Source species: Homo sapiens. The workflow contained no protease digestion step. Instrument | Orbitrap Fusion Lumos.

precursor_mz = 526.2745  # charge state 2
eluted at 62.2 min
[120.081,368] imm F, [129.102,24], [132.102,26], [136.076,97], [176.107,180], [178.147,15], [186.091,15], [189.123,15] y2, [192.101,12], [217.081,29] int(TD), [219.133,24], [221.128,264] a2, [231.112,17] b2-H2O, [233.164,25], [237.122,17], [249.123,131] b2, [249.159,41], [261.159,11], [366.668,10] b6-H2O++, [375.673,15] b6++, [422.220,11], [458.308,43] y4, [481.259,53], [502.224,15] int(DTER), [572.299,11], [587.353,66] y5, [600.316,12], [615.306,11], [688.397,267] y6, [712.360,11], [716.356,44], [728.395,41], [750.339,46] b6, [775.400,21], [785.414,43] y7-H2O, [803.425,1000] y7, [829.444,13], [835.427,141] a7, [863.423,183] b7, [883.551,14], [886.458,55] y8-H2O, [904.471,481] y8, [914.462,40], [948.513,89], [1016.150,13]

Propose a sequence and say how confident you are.
FTDTERLIG
Conf.: very strong

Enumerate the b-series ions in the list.
b2, b6 and b7.

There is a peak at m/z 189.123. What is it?
m/z 189.123, ion y2, the last 2 residues (IG), charge 1+.

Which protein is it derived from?
Heat shock-related 70 kDa protein 2 (HSPA2, P54652), residues 45 to 53; the same sequence is also encoded elsewhere (other genes: 3).